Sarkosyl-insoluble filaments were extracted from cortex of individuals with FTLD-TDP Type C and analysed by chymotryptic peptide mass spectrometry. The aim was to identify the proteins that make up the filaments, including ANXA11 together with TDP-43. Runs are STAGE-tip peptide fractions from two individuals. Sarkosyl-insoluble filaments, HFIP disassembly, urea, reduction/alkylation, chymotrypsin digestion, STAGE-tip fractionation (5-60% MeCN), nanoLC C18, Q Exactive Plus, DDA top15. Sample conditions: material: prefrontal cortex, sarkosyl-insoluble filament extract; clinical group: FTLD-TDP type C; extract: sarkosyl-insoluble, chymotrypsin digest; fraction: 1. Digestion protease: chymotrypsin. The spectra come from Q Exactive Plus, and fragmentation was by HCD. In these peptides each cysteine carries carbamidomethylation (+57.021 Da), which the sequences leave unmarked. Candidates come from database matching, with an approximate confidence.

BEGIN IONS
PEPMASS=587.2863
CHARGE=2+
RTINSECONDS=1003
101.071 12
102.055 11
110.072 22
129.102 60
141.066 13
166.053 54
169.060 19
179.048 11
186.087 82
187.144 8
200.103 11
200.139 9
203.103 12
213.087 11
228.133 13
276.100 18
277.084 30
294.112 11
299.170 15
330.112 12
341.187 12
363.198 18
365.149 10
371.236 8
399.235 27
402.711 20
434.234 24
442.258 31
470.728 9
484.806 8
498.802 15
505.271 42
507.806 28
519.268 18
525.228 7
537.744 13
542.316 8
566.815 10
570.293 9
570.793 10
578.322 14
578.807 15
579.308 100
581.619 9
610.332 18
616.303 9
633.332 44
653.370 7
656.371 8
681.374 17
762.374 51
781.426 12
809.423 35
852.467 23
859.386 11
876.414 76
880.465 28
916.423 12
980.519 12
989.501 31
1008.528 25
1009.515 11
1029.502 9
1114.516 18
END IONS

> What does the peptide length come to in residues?
Peptide length = 10 residues.

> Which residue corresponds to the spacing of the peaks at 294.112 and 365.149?
Gap 71.037: alanine (A), residue mass 71.037.

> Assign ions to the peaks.
y1 +M(ox) 166.053; y2 +Q 294.112; y3 +A 365.149; b3 +RLE 399.235; b5 +PN 610.332; b6 +A 681.374; b6 2+ 341.187; b7 +Q 809.423; b8 +A 880.465; b9 +Q 1008.528; y2-H2O 276.100; y2-NH3 277.084; a3 371.236; a6 653.370; a8 852.467; immonium Q 101.071; immonium E 102.055

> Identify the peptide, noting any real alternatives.
- RLEPNAQAQM(ox) (99%)

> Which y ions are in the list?
y1, y2 and y3.

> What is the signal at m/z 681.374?
You are looking at b6 at m/z 681.374, which corresponds to the first 6 residues (RLEPNA), charge 1+.

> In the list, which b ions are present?
b3, b5, b6, b7, b8 and b9.